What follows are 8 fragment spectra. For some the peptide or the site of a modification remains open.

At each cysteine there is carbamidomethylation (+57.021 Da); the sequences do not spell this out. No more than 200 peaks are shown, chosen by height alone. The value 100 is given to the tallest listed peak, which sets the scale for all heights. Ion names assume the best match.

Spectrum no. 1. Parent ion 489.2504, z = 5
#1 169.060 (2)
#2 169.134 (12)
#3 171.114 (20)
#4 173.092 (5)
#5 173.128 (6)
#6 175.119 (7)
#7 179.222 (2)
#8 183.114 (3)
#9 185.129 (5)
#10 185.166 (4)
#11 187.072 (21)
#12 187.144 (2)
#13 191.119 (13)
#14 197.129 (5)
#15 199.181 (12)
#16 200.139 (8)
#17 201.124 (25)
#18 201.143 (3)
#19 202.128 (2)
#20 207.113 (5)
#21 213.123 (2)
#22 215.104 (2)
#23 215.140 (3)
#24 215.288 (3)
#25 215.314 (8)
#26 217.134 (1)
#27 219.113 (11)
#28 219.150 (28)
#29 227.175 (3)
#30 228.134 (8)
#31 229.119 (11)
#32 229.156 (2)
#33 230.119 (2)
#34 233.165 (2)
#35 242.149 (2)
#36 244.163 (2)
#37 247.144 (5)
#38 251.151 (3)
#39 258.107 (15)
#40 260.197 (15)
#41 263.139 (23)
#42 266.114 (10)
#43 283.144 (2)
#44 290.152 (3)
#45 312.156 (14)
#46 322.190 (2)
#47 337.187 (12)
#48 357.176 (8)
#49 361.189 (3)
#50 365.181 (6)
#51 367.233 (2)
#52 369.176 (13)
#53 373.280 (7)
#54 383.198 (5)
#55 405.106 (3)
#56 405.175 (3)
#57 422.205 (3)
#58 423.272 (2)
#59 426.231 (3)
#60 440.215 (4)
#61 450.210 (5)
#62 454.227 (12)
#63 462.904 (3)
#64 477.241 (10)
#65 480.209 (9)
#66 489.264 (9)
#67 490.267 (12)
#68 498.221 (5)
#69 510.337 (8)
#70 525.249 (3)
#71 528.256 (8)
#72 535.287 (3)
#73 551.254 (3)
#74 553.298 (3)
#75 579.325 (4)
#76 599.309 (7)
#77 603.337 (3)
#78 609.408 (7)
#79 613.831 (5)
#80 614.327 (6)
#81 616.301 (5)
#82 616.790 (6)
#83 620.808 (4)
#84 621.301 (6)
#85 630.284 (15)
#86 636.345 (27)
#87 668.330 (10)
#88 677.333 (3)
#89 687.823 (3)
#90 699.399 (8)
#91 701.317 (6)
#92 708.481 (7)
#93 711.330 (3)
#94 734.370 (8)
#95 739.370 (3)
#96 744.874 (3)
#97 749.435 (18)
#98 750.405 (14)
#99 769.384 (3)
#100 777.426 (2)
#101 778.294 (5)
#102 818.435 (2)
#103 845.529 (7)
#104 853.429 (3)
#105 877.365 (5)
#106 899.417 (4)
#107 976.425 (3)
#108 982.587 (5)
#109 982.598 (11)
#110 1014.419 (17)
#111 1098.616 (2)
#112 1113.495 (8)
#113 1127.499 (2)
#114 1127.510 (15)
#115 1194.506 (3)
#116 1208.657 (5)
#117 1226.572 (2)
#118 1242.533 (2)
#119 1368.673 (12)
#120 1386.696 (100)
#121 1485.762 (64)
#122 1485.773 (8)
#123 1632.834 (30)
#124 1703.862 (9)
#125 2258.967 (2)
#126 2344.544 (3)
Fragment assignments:
ion	m/z
y2+ +IK	260.197
y3+ +I	373.280
y3++	187.144
y4+ +H	510.337
y5+ +V	609.408
y6+ +V	708.481
y7+ +H	845.529
y7++	423.272
y8+ +H	982.598
y10++ +ED	613.831
y11+ +C	1386.696
y11+++	462.904
y12+ +V	1485.762
y13+ +F	1632.834
y14+ +A	1703.862
b2+ +GI	171.114
b4+ +EG	357.176
b5+ +P	454.227
b6+ +V	553.298
b7+ +D	668.330
b8+ +A	739.370
y10-H2O+	1208.657
y11-H2O+	1368.673
y12-H2O++	734.370
b6-H2O+	535.287
int(DAA)	258.107
int(AAF)	290.152
int(PVD)	312.156
int(GPVD)	369.176
int(CED)	405.106
int(DAAF)	405.175
y10++ isotope	614.327
Suggested sequence: GIEGPVDAAFVCEDHHVVHIIK [99%]
Chemical formula: C109H168N30O32S | Precursor error: -0.2 ppm | Species: Danio rerio

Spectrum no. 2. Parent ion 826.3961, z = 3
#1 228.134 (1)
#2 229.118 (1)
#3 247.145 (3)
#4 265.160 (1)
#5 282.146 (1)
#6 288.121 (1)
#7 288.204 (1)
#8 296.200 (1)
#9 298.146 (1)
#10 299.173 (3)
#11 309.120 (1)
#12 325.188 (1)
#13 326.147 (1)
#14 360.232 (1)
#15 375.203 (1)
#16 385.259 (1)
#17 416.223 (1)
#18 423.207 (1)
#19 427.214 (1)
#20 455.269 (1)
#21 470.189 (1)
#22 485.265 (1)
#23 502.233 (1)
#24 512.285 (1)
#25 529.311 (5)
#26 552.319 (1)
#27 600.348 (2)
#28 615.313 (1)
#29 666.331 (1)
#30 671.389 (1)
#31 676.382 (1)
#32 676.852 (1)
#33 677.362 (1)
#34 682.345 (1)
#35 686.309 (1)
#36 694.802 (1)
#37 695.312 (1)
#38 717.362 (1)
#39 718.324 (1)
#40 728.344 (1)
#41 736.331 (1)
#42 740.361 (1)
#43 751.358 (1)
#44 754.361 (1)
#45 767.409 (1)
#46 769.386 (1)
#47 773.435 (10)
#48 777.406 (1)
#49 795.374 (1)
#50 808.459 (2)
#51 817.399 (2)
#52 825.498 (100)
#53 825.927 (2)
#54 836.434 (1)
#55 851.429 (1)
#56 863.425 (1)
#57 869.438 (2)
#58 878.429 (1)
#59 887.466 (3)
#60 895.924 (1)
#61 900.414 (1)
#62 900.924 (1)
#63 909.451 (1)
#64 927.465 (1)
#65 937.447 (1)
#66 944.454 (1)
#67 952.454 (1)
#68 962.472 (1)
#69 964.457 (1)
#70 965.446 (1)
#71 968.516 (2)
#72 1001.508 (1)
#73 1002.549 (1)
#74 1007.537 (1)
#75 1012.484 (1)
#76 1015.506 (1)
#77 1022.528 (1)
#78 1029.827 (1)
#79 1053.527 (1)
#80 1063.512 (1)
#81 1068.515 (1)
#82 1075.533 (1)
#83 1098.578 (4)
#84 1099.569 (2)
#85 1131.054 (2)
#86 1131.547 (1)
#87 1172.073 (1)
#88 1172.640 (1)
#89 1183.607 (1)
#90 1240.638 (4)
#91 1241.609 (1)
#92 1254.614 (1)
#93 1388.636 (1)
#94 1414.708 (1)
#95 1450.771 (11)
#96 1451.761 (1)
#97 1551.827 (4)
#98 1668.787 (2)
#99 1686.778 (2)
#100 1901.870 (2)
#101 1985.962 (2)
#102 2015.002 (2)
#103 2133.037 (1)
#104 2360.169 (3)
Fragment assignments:
ion	m/z
y2+ +IR	288.204
y5+ +PGS	529.311
y5++	265.160
y6+ +F	676.382
y7+ +P	773.435
y10+ +PNN	1098.578
y17++	952.454
y5-NH3+	512.285
b15-H2O+	1686.778
int(IAN)	299.173
int(NNP)	326.147
Suggested sequence: IVVMMYDDIANNPNNPFPGSIR [90%]
Chemical formula: C109H169N29O33S2 | Precursor error: -8.6 ppm

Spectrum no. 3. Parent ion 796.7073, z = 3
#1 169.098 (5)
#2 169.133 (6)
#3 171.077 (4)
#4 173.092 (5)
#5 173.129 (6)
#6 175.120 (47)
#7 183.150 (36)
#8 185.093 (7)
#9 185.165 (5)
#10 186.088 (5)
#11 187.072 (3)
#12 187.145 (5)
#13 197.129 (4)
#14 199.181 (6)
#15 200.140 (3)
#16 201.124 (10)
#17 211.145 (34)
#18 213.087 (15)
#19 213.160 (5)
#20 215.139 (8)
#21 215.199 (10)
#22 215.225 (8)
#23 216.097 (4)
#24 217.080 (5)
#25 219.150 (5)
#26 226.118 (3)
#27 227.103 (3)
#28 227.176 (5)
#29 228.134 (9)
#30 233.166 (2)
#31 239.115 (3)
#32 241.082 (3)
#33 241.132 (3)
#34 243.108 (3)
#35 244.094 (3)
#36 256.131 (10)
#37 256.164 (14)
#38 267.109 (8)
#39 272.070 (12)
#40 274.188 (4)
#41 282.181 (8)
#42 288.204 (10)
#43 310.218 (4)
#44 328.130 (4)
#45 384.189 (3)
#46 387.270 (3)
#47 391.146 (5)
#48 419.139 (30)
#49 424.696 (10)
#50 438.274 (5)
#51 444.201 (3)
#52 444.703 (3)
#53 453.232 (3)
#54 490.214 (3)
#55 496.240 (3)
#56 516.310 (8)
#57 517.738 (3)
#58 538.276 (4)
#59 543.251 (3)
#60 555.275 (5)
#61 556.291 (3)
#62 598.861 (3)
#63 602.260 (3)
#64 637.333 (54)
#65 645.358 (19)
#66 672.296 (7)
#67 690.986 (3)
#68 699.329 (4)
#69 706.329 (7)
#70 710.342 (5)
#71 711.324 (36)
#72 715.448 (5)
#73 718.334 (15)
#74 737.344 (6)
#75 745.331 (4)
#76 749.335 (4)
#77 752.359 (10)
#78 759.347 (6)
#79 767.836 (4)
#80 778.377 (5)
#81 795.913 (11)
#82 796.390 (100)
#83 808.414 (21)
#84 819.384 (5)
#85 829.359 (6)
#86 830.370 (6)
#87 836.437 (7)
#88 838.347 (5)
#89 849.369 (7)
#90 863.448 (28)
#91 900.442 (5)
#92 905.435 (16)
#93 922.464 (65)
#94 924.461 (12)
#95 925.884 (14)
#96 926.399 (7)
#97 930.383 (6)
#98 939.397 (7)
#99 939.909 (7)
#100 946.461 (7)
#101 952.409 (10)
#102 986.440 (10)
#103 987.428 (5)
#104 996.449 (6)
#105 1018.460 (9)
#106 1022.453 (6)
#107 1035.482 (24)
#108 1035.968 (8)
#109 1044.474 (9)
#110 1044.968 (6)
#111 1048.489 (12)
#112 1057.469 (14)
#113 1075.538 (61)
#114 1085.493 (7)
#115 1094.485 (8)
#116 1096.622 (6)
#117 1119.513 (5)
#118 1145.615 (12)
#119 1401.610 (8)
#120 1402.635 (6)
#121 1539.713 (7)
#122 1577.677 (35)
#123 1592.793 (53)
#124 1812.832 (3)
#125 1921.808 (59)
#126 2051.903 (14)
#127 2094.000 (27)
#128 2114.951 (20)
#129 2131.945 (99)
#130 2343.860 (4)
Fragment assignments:
ion	m/z
y1+ +R	175.120
y6+	718.334
y7+ +M	849.369
y8+ +H	986.440
y9+ +V	1085.493
y9++	543.251
b2+ +HE	267.109
b6+	759.347
b7++ +E	444.703
y4-NH3+	490.214
a2+	239.115
Suggested sequence: HEMVVYEAASAIVHMPNCTAR via the M+2 peak [40%]

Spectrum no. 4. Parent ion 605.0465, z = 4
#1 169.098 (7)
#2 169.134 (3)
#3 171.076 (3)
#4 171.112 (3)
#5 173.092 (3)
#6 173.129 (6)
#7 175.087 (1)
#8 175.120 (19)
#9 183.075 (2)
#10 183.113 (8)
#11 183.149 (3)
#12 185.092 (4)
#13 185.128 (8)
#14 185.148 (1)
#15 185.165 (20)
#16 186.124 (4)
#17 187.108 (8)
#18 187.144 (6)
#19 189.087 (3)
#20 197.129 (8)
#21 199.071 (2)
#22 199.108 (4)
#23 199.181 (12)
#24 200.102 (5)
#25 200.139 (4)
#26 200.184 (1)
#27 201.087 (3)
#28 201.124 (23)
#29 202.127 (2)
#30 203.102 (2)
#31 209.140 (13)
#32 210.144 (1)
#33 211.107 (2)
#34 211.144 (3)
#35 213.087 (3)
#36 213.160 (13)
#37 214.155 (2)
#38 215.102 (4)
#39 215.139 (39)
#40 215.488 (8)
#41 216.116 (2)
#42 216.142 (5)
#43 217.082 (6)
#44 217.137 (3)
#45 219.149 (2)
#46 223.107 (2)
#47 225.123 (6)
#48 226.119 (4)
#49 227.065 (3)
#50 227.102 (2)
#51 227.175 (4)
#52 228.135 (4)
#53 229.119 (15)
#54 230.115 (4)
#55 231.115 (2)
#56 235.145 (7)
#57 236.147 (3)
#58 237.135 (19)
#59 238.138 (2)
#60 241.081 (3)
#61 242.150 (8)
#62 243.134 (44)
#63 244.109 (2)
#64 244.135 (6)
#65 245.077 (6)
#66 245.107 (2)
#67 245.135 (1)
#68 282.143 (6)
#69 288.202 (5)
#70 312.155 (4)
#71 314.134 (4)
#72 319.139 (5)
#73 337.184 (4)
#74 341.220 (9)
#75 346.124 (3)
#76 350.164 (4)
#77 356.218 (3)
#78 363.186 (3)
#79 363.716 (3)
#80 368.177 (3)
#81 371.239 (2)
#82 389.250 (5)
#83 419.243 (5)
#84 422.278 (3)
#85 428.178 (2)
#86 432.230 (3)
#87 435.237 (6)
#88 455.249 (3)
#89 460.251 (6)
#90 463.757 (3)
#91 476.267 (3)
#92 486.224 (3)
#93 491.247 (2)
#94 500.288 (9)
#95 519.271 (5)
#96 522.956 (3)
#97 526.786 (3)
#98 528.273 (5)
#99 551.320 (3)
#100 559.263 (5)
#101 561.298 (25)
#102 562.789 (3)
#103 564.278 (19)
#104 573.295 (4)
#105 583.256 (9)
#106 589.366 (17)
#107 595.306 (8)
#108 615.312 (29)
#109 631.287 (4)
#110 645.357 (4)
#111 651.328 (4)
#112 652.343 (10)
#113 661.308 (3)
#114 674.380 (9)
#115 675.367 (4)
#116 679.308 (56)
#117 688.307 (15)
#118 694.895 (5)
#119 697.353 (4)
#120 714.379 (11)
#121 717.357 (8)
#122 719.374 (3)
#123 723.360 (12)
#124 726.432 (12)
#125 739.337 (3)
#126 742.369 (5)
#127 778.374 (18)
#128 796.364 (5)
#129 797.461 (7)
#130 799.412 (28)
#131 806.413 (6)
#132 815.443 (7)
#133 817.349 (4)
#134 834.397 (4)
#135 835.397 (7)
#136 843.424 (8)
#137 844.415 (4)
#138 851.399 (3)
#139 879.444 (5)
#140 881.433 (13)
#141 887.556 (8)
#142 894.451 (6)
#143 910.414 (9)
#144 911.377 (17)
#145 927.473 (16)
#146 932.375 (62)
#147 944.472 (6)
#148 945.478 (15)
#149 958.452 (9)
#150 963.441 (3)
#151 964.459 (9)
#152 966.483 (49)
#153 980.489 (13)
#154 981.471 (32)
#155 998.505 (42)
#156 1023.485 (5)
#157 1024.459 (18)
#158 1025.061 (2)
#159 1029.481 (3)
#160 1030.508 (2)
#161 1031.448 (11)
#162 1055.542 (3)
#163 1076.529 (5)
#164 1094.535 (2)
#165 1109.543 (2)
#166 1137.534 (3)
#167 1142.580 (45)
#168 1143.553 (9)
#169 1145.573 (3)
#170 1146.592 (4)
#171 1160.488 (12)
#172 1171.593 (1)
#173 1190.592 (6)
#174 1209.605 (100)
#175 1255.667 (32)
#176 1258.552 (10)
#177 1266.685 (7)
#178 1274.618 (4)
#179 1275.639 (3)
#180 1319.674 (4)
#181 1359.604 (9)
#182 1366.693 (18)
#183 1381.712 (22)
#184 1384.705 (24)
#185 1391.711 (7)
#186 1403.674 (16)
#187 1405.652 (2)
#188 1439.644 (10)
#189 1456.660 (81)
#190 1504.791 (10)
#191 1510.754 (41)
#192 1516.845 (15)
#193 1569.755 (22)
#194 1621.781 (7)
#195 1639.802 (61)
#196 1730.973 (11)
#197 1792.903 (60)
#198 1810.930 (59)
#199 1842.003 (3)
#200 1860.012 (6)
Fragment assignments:
ion	m/z
y1+ +R	175.120
y3+ +LT	389.250
y5+ +TV	589.366
y6+ +H	726.432
y6++	363.716
y7+ +A	797.461
y8++ +E	463.757
y9+ +E	1055.542
y9++	528.273
y10+ +S	1142.580
y11+ +L	1255.667
y12+ +E	1384.705
b4+	559.263
b5+ +E	688.307
b6+ +E	817.349
b7+ +D	932.375
b8+ +V	1031.448
b9+ +E	1160.488
y3-H2O+	371.239
y3-H2O++	186.124
y8-NH3++	455.249
y9-H2O++	519.271
y10-H2O++	562.789
y12-H2O+	1366.693
Suggested sequence: IRCEEEDVELSEEAHTVLTR via the M+2 peak [99%]
Chemical formula: C99H163N29O39S | Species: Danio rerio

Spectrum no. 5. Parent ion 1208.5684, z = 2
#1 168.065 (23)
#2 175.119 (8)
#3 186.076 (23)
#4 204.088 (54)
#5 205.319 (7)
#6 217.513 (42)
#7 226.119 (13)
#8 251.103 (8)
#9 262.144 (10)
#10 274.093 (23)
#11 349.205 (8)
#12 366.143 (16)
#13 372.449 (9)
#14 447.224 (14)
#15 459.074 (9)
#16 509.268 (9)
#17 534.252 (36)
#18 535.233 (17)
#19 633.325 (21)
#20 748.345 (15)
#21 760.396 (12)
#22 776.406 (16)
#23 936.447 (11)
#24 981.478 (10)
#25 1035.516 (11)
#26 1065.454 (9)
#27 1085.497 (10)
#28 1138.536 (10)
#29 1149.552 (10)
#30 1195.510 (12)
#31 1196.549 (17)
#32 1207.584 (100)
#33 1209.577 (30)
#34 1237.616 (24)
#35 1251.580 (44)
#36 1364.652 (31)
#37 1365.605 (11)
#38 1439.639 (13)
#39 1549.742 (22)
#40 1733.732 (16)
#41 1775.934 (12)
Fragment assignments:
ion	m/z
y3+ +TTK	349.205
y7+	776.406
y8+ +C	936.447
y9+ +V	1035.516
y11+ +SE	1251.580
y12+ +L	1364.652
y14+ +NA	1549.742
b4+	447.224
int(FCIN)	535.233
Suggested sequence: MTTLFCINALSEVCGQEITTK [90%]
Chemical formula: C102H170N26O35S3 | Precursor error: -10.8 ppm | Species: Danio rerio

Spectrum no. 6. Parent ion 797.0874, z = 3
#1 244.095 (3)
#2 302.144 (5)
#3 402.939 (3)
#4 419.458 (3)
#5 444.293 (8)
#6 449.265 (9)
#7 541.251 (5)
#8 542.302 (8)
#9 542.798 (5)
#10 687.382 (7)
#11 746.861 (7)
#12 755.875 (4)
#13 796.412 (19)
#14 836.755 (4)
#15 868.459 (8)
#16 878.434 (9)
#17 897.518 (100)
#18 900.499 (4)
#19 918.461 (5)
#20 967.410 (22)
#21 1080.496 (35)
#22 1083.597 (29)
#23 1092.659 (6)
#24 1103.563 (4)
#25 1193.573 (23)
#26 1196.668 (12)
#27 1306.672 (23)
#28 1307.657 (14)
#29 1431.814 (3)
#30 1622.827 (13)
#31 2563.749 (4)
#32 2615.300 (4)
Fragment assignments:
ion	m/z
y4+	444.293
y6+ +QN[+0.9840]	687.382
y8+ +PL	897.518
y8++	449.265
y9+ +W	1083.597
y9++	542.302
y10+ +L	1196.668
b9+	967.410
b10+ +I	1080.496
b11+ +L	1193.573
b12+ +L	1306.672
b13++ +W	746.861
int(QN[+0.9840])	244.095
Suggested sequence: DDSLHGDINILLWPLQN[+0.9840]GVLR [85%]
Chemical formula: C107H169N29O33 | Precursor error: -1.4 ppm | Species: Danio rerio

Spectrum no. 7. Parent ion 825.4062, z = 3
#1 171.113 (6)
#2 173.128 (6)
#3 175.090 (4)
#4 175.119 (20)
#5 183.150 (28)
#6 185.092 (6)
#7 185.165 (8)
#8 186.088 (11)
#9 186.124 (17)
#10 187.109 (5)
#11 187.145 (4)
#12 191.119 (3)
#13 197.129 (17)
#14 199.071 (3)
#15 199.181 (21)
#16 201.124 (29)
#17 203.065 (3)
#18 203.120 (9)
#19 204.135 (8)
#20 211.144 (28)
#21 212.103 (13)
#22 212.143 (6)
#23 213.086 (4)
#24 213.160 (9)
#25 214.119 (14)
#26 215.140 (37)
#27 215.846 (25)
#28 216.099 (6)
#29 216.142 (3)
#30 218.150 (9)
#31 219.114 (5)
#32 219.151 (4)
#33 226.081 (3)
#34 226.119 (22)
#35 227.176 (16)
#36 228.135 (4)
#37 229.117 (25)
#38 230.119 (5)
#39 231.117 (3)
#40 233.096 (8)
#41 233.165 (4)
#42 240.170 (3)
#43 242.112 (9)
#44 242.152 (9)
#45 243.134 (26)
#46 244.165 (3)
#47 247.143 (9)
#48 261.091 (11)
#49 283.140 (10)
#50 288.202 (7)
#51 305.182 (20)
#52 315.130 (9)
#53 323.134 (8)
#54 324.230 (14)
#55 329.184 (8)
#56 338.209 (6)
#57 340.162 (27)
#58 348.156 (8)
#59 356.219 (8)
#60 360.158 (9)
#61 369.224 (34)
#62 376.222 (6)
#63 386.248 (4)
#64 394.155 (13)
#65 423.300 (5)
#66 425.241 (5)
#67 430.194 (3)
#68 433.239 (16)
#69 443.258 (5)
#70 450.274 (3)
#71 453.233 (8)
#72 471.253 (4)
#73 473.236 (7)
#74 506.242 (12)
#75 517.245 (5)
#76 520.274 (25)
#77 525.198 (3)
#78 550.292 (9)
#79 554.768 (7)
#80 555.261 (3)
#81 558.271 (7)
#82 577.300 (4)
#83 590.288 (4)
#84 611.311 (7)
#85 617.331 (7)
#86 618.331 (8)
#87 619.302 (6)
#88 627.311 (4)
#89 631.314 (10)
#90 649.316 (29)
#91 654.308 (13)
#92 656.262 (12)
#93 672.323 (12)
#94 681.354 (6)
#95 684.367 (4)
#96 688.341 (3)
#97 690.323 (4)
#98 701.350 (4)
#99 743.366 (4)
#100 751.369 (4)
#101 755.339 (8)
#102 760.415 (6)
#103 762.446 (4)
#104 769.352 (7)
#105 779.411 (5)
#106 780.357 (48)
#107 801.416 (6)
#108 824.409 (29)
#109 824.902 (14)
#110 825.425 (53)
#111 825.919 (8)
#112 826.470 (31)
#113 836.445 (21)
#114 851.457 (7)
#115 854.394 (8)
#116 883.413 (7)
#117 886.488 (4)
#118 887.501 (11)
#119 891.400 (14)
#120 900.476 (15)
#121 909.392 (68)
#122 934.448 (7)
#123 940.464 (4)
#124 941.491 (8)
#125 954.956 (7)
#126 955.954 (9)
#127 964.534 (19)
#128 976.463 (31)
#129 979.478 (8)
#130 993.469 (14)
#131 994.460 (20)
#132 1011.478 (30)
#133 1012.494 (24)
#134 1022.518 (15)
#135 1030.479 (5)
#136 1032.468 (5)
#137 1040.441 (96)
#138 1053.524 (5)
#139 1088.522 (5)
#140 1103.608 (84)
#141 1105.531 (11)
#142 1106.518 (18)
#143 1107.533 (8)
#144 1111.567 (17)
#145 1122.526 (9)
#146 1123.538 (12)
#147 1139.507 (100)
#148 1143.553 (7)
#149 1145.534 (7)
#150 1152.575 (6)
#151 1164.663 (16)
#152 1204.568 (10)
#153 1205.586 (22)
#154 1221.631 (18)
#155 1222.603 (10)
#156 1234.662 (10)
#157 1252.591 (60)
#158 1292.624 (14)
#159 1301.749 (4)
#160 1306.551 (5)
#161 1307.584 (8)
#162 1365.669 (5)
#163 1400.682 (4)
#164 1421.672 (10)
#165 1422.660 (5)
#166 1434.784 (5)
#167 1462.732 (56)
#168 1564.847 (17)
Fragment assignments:
ion	m/z
y2+ +AK	218.150
y3+ +S	305.182
y4+ +A	376.222
y5+ +G	433.239
y6+ +S	520.274
y7+ +E	649.316
y8+ +M	780.357
y9+ +E	909.392
y10+ +M	1040.441
y11+ +V	1139.507
y12+ +I	1252.591
y13+ +L	1365.669
y14+ +P	1462.732
b2+ +EI	243.134
b3+ +I	356.219
b5+ +DS	558.271
b6+ +N	672.323
b8+ +PN	883.413
b9+ +Q	1011.478
y2-NH3+	201.124
y7-H2O+	631.314
y9-H2O+	891.400
b3-H2O+	338.209
b4-H2O+	453.233
b6-H2O+	654.308
b7-H2O+	751.369
b9-H2O+	993.469
b9-NH3+	994.460
a2+	215.140
int(PL-CO)	183.150
int(IV-CO)	185.165
int(II-CO)	199.181
int(DS)	203.065
int(VM-CO)	203.120
int(PL)	211.144
int(NP)	212.103
int(IV)	213.160
int(SGA)	216.099
int(QP)	226.119
int(II)	227.176
int(ID)	229.117
int(VM)	231.117
int(ME-CO)	233.096
int(ME)	261.091
int(PLI)	324.230
int(PNQ)	340.162
int(VME)	360.158
int(PLIV)	423.300
int(IDSN)	430.194
a2+ isotope	216.142
y2+ isotope	219.151
int(ID) isotope	230.119
Suggested sequence: EIIDSNPNQPLIVMEMESGASAK via the M+1 peak [99%]
Chemical formula: C104H173N27O38S2 | Species: Danio rerio

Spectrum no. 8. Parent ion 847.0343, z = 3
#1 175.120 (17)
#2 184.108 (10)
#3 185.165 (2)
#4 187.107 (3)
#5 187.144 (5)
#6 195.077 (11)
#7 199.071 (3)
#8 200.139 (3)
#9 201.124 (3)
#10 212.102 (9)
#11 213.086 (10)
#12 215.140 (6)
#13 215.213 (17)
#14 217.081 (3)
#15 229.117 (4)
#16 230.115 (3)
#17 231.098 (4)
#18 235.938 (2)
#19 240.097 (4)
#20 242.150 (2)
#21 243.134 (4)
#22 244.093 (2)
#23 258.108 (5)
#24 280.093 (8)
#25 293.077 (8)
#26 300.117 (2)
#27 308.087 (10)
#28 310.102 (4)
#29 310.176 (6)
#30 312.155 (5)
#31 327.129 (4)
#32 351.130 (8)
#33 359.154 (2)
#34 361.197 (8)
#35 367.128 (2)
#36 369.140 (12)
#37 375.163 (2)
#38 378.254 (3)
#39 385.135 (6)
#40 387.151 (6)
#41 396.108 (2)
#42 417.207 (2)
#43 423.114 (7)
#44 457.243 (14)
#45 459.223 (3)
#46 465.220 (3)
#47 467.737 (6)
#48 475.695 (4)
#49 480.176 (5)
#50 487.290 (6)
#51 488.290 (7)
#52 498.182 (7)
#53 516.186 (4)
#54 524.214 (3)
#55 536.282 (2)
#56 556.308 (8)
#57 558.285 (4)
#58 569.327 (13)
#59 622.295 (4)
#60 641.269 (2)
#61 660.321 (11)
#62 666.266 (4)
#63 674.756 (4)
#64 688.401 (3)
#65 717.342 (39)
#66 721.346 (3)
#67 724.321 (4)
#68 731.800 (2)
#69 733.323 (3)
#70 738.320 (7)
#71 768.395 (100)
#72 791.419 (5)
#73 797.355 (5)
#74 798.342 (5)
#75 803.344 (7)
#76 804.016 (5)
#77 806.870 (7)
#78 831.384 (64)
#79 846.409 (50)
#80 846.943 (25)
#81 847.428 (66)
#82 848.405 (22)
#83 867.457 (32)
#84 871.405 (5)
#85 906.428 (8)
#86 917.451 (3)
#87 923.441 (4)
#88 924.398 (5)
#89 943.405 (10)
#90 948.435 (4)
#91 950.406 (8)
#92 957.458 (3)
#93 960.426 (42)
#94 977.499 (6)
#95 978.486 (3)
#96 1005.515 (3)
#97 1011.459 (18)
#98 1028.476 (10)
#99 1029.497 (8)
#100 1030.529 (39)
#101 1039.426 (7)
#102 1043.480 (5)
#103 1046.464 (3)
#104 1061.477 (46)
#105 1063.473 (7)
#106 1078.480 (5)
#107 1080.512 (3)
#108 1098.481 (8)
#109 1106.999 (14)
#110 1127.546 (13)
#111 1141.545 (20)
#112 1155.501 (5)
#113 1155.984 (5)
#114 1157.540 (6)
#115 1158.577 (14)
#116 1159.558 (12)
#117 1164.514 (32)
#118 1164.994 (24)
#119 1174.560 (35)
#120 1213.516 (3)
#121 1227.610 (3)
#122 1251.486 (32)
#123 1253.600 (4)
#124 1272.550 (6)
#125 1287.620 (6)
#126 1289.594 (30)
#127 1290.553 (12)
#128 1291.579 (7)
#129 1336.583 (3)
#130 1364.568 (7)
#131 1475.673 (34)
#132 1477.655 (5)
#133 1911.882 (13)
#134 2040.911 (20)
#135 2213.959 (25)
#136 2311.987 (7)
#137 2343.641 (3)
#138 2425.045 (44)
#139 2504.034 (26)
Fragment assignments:
ion	m/z
y1+ +R	175.120
y2+ +W	361.197
y5+ +GNQ	660.321
y6+ +G	717.342
y7+ +N	831.384
y8+ +E	960.426
y9+ +T	1061.477
y10+ +L	1174.560
y11+ +D	1289.594
y12+ +W	1475.673
y13++ +H	806.870
y14++ +E	871.405
y16+ +GL	1911.882
y17+ +E	2040.911
y18++ +D	1078.480
y19++ +G	1106.999
y20++ +N[+0.9840]	1164.514
y21+ +P	2425.045
b2+ +NP	212.102
b3+ +N[+0.9840]	327.129
b8+	798.342
y8-NH3+	943.405
y9-H2O+	1043.480
y10-NH3+	1157.540
y11-NH3+	1272.550
y19-NH3++	1098.481
y20-H2O++	1155.501
y20-NH3++	1155.984
b2-NH3+	195.077
b3-NH3+	310.102
b4-NH3+	367.128
b10-NH3++	524.214
b12-NH3++	674.756
a2+	184.108
int(LT-CO)	187.144
int(DL-CO)	201.124
int(PN[+0.9840])	213.086
int(LT)	215.140
int(DL)	229.117
int(TE)	231.098
int(LE)	243.134
int(EN)	244.093
int(PN[+0.9840]GD)	385.135
Suggested sequence: NPN[+0.9840]GDEGLEHWDLTENGGNQWR [98%]
Chemical formula: C107H151N33O40 | Precursor error: +0.6 ppm | Species: Danio rerio

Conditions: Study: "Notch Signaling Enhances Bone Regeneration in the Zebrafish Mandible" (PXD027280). The origin of the sample is Danio rerio. Homogenized mandible tissue protein (200 µg) digested by FASP with LysC and trypsin, C18 desalted; nanoUPLC 180 min reversed-phase gradient on Q Exactive HF, positive ESI, Top15 data-dependent HCD. The proteins were cleaved with trypsin. Acquisition instrument: Q Exactive HF. Multiply charged fragments may be listed at their singly charged m/z, since the data were charge-deconvoluted.